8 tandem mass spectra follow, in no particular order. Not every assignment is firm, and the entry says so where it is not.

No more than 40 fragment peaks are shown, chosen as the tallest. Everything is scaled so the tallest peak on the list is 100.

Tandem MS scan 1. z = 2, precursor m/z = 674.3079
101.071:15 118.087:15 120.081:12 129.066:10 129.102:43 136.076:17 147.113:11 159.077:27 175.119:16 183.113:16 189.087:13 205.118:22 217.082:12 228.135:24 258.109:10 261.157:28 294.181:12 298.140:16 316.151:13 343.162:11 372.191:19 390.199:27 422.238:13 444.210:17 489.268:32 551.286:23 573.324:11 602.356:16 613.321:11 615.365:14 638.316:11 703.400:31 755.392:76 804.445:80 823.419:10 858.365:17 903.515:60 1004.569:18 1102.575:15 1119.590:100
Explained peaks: {"y1": 118.087, "y2": 205.118, "y7": 755.392, "b1": 129.066, "y3-H2O": 316.151, "y4-H2O": 444.210, "a1": 101.071, "immonium Y": 136.076}
Ranked matches:
- [+57.0215]-ADGYEPPVQESV (0.30)
- ADGYE[+57.0215]PPVQESV (0.05)

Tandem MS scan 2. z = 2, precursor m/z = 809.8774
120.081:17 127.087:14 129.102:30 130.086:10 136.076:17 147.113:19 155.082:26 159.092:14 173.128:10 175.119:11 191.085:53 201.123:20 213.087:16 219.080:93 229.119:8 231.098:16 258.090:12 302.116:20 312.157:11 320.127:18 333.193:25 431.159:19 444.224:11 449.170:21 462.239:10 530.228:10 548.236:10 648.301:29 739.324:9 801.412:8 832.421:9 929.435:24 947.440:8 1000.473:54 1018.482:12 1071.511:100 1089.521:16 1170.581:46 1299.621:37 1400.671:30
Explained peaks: {"y1": 147.113, "y2": 333.193, "y3": 462.239, "y5": 648.301, "y7": 832.421, "y8": 929.435, "y9": 1000.473, "y10": 1071.511, "y11": 1170.581, "y12": 1299.621, "y13": 1400.671, "b2": 219.080, "b3": 320.127, "b4": 449.170, "b5": 548.236, "y1-H2O": 129.102, "y1-NH3": 130.086, "y3-H2O": 444.224, "b2-CH4SO": 155.082, "b3-H2O": 302.116, "b4-H2O": 431.159, "b5-H2O": 530.228, "a2": 191.085, "EV-CO internal": 201.123, "TE-H2O internal": 213.087, "EV internal": 229.119, "TE internal": 231.098, "immonium W": 159.092}
Ranked matches:
- M[+15.9949]ATEVAAD[-18.0106]ALGEEWK (0.90)

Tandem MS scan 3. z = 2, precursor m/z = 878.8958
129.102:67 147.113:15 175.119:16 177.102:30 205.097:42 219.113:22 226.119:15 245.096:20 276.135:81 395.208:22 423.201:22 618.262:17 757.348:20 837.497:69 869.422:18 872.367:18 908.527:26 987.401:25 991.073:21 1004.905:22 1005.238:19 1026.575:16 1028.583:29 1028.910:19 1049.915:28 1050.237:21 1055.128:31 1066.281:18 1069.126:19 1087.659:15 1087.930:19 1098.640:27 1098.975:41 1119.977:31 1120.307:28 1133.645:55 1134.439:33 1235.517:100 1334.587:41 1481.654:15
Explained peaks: {"y1": 147.113, "y6": 757.348, "y7": 872.367, "y8": 987.401, "y10": 1235.517, "y10^2+": 618.262, "y11": 1334.587, "y12": 1481.654, "b2": 205.097, "b3": 276.135, "b4": 423.201, "y1-H2O": 129.102, "a2": 177.102, "a4": 395.208}
Ranked matches:
- GFAFVTFDDH[+57.0215]DSVDK (0.50)
- GFAFVTFDDHDSVD[+57.0215]K (0.10)
- GFAFVTFDDHD[+57.0215]SVDK (0.10)

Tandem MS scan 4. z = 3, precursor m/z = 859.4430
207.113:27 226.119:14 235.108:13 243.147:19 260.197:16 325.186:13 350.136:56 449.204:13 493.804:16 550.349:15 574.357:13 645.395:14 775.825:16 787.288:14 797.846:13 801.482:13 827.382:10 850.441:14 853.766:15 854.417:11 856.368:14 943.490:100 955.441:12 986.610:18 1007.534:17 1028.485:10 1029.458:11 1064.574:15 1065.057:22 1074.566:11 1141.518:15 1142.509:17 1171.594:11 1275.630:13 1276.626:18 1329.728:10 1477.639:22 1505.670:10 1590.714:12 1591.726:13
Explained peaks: {"y2": 260.197, "y6": 574.357, "y7": 645.395, "y9": 801.482, "y11": 986.610, "y11^2+": 493.804, "y12^2+": 550.349, "y14": 1329.728, "y19^2+": 943.490, "y20^2+": 1007.534, "b2": 235.108, "b3": 350.136, "b4": 449.204, "b13": 1477.639, "b14": 1590.714, "a2": 207.113, "precursor-NH3^3+": 853.766, "NK internal": 243.147, "b14 isotope": 1591.726}
Ranked matches:
- SFDVNKPGC[+57.0215]E[+14.0157]VDDLKGGVAGGSILK (0.70)
- SFDVNKPGC[+57.0215]EVDD[+14.0157]LKGGVAGGSILK (0.10)
- SFDVNKPGC[+57.0215]EVD[+14.0157]DLKGGVAGGSILK (0.10)

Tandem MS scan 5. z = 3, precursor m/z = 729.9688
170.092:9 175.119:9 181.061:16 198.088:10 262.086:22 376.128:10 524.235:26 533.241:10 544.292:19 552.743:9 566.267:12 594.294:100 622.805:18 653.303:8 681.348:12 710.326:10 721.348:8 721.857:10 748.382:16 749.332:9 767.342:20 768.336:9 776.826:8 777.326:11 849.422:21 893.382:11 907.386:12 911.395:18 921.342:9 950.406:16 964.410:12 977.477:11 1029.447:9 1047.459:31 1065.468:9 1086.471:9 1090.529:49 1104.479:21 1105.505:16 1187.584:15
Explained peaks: -
Ranked matches: no confident match

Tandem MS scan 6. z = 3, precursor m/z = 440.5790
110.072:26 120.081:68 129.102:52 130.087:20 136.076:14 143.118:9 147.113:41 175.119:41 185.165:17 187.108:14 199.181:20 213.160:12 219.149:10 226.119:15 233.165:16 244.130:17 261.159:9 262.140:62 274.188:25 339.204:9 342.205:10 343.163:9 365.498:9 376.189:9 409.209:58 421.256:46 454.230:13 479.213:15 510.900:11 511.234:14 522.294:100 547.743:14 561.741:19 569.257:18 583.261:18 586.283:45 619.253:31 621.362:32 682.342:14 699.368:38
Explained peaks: {"y1": 147.113, "y2": 262.140, "y3": 409.209, "y4": 522.294, "y5": 621.362, "b2": 244.130, "b5": 586.283, "b6": 699.368, "y1-H2O": 129.102, "y1-NH3": 130.087, "b2-H2O": 226.119, "b3-H2O": 339.204, "b4-H2O": 454.230, "b5-NH3": 569.257, "b6-NH3": 682.342, "LV-CO internal": 185.165, "LV internal": 213.160, "LF-CO internal": 233.165, "LF internal": 261.159, "LN[+0.9840]N internal": 343.163, "LFD internal": 376.189, "immonium F": 120.081}
Ranked matches:
- DKLN[+0.9840]NLVLFDK (0.50)
- DKLNN[+0.9840]LVLFDK (0.45)

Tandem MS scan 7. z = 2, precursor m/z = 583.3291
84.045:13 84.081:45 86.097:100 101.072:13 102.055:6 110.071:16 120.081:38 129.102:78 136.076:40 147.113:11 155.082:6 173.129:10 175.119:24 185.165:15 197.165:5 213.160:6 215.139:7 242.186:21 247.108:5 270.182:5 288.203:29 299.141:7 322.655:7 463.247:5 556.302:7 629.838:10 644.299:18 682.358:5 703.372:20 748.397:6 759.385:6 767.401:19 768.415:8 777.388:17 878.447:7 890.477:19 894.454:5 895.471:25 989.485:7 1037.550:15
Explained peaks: {"y1": 175.119, "y2": 288.203, "y6": 777.388, "y7": 890.477, "y8": 1037.550, "b7": 878.447, "y6-H2O": 759.385, "immonium K-NH3": 84.081, "immonium L/I": 86.097, "immonium F": 120.081}
Ranked matches:
- KFIC[+71.0371]ISDLR (0.70)

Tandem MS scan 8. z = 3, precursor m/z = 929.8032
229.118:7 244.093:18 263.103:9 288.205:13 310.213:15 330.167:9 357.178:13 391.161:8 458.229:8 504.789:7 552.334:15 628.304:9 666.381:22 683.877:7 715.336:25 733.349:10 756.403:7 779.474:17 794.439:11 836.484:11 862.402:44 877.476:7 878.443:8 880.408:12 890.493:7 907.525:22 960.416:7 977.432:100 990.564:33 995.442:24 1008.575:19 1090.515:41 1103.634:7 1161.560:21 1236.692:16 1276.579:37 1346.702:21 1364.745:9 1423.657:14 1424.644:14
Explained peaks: -
Ranked matches: not identified

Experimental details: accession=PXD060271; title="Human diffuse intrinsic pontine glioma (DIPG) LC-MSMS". The analysed material came from Homo sapiens. The sample: material: cells; extract: anti-Flag immunoprecipitation. The proteins were cleaved with trypsin. Instrument: Q Exactive HF (fragmentation by HCD).